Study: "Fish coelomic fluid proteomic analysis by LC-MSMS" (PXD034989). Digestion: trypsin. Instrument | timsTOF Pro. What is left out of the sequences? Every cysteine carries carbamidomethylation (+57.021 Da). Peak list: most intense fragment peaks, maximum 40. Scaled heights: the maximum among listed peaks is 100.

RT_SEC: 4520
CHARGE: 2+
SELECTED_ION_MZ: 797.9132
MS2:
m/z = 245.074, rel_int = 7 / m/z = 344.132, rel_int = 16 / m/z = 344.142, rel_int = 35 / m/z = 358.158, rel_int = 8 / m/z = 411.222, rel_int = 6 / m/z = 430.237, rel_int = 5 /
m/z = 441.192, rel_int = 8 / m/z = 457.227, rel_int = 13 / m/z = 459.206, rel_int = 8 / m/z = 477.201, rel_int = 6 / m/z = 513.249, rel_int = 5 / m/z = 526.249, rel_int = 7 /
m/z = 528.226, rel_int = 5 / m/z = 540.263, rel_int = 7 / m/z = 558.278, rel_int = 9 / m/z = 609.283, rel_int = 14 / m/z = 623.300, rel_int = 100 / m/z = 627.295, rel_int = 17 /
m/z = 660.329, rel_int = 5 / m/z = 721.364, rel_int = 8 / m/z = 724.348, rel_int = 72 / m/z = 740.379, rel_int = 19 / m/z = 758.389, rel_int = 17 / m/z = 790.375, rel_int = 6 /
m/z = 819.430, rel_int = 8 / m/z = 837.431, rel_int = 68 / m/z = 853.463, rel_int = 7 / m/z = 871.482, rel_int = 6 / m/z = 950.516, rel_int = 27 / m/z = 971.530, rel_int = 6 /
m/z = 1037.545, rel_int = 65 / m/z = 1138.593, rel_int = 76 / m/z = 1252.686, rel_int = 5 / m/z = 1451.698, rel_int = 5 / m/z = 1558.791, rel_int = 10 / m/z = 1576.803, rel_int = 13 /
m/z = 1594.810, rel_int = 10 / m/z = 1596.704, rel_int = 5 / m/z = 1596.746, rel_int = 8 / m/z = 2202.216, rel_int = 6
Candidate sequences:
1) VDELTSLLTPYSEK (very high)
Monoisotopic mass: 1593.8138 Da
Error: -1.2 ppm
Explained intensity: 79%
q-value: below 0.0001
Observed mass: 1593.812 Da
Stretches of unproven order: V1-E3, Y11-K14
Assigned peaks: 623.300 y5 | 1138.593 y10 | 724.348 y6 | 837.431 y7 | 1037.545 y9 | 344.142 b3 | 950.516 y8 | 740.379 b7-H2O | 758.389 b7 | 627.295 b6-H2O | 457.227 b4 | 1594.810 parent | 558.278 b5 | 358.158 int(DEL) | 459.206 int(DELT) | 853.463 b8-H2O | 245.074 int(DE) | 526.249 y4 | 540.263 b5-H2O